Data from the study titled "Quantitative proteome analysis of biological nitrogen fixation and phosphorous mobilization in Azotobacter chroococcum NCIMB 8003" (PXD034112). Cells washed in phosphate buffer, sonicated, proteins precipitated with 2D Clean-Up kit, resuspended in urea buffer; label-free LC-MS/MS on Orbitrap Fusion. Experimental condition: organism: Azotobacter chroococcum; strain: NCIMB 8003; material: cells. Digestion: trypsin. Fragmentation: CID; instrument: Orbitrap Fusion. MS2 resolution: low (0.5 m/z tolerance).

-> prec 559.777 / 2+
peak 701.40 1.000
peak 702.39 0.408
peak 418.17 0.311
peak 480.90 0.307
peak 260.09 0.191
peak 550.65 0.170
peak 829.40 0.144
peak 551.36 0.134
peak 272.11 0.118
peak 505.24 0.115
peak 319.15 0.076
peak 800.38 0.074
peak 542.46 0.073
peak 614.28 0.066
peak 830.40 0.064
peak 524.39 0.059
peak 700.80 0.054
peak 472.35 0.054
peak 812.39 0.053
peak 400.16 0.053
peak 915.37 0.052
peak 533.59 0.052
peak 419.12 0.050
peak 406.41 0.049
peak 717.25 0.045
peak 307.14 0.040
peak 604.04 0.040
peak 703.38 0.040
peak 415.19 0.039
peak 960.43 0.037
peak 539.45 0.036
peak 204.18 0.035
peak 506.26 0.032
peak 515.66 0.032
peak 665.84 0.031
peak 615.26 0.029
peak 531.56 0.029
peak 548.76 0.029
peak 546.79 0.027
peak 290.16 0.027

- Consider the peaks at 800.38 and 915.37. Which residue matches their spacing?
  The separation is 114.99, consistent with aspartate (D) at residue mass 115.03.

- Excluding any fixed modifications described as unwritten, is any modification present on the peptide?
  No reportable modification.

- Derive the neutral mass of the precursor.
  It is 1117.539 Da, since (m/z − 1.00728) × 2 gives that value.

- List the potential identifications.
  {"ASMQPVWDGK": "confident, 99%"}

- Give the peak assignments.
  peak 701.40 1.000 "y6"
peak 702.39 0.408 "y6 13C"
peak 418.17 0.311 "b4"
peak 480.90 0.307 "y8++"
peak 260.09 0.191 "none"
peak 550.65 0.170 "precursor-H2O++"
peak 829.40 0.144 "y7"
peak 551.36 0.134 "none"
peak 272.11 0.118 "b3-H2O"
peak 505.24 0.115 "y4"
peak 319.15 0.076 "y3"
peak 800.38 0.074 "b7"
peak 542.46 0.073 "none"
peak 614.28 0.066 "b6"
peak 830.40 0.064 "y7 13C"
peak 524.39 0.059 "y9++"
peak 700.80 0.054 "none"
peak 472.35 0.054 "none"
peak 812.39 0.053 "y7-NH3"
peak 400.16 0.053 "b4-H2O"
peak 915.37 0.052 "b8"
peak 533.59 0.052 "none"
peak 419.12 0.050 "b4 13C"
peak 406.41 0.049 "none"
peak 717.25 0.045 "none"
peak 307.14 0.040 "none"
peak 604.04 0.040 "none"
peak 703.38 0.040 "none"
peak 415.19 0.039 "y7++"
peak 960.43 0.037 "y8"
peak 539.45 0.036 "none"
peak 204.18 0.035 "y2"
peak 506.26 0.032 "y4 13C"
peak 515.66 0.032 "none"
peak 665.84 0.031 "none"
peak 615.26 0.029 "b6 13C"
peak 531.56 0.029 "none"
peak 548.76 0.029 "none"
peak 546.79 0.027 "none"
peak 290.16 0.027 "b3"

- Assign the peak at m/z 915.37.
  The ion observed at m/z 915.37 is b8. It represents the first 8 residues (ASMQPVWD), charge 1+.